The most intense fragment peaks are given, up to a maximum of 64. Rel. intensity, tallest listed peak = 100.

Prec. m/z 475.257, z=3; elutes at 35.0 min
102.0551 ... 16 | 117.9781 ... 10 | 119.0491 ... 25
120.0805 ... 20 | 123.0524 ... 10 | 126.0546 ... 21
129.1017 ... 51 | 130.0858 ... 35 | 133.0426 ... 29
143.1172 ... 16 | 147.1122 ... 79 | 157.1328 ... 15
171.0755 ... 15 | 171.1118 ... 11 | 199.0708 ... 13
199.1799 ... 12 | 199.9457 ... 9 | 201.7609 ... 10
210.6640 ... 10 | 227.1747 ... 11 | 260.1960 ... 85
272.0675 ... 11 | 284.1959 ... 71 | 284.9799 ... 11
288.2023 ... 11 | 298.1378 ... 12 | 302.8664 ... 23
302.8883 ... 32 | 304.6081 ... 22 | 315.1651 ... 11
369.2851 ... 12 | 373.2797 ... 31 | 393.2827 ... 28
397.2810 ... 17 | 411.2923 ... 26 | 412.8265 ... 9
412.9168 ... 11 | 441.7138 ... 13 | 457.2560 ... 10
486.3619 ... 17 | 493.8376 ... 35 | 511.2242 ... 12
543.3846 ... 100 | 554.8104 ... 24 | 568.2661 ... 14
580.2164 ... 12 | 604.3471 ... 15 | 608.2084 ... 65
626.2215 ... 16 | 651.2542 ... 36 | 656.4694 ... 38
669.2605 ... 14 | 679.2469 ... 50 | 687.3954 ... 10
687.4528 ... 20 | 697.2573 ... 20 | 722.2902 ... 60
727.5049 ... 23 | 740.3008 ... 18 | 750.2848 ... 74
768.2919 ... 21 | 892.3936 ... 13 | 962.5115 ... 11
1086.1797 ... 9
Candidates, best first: not identified
Observed mass: 1422.749 Da

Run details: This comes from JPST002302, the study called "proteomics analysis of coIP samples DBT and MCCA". Taxon: Mus musculus. Recorded for this sample: treatment: anti-MCCA antibody pull-down. Digestion enzyme: trypsin. Fragmentation by HCD; spectra measured on Q Exactive.